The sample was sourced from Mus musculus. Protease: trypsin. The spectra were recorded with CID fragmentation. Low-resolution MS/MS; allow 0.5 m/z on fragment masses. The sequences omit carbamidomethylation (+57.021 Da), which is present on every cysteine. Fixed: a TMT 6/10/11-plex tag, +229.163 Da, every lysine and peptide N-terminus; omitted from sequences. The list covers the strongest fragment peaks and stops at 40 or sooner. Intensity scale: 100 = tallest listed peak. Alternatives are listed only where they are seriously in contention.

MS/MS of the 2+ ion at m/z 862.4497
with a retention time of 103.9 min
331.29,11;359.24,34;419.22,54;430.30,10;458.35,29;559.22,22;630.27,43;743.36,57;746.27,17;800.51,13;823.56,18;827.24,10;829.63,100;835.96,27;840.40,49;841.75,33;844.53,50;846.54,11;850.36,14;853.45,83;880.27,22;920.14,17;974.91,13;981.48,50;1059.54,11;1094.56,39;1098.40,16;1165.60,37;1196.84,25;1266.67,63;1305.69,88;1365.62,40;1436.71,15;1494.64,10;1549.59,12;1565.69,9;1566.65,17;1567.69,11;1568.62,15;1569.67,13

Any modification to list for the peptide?
No reportable modification.

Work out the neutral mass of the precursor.
It comes to 1722.885 Da, via (m/z − 1.00728) × 2.

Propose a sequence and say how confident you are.
EVTALTSQMDMLR (confidence 0.99)

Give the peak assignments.
419.22: y3
981.48: y8
1094.56: y9
1165.60: y10
1266.67: y11
1365.62: y12
359.24: b1
458.35: b2
559.22: b3
630.27: b4
743.36: b5
844.53: b6
1059.54: b8
1305.69: b10
1436.71: b11
331.29: a1
430.30: a2
853.45: precursor-18^2+

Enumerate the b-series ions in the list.
b1, b2, b3, b4, b5, b6, b8, b10 and b11.

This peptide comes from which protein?
CAP-Gly domain-containing linker protein 2 (Clip2, Q9Z0H8), residues 839 to 851; number of other genes with the same peptide: 1.